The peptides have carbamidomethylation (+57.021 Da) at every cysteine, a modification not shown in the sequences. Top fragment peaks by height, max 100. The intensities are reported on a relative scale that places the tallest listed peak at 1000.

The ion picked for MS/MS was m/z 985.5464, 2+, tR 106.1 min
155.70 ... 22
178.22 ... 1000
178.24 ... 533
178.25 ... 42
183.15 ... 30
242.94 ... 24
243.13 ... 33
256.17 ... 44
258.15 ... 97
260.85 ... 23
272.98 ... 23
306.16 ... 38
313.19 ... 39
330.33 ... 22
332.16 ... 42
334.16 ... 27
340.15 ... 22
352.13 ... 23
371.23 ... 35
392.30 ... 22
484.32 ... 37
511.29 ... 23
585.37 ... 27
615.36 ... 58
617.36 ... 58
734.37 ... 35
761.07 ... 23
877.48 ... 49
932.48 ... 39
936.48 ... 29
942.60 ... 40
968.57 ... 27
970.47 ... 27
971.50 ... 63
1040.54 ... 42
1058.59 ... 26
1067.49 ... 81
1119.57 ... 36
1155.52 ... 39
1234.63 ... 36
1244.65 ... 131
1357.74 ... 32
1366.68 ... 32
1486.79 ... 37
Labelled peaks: {"y7": 734.37, "y9": 932.48, "y12": 1244.65, "y13": 1357.74, "y14": 1486.79, "b3": 258.15, "b4": 371.23, "b5": 484.32}
Leading candidate: SGLLLELPSKPTPTPAYVS
Posterior probability: 0.90
Theoretical neutral mass: 1969.0772 Da | Matched intensity: 14% | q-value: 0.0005

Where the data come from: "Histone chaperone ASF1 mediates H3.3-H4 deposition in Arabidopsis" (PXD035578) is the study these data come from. Material from Arabidopsis thaliana was analysed. Sample conditions: strain: Col-0; method: IP-MS, 140 min gradient, Orbitrap. Peptides were produced with trypsin as the protease. Precursors were fragmented using HCD.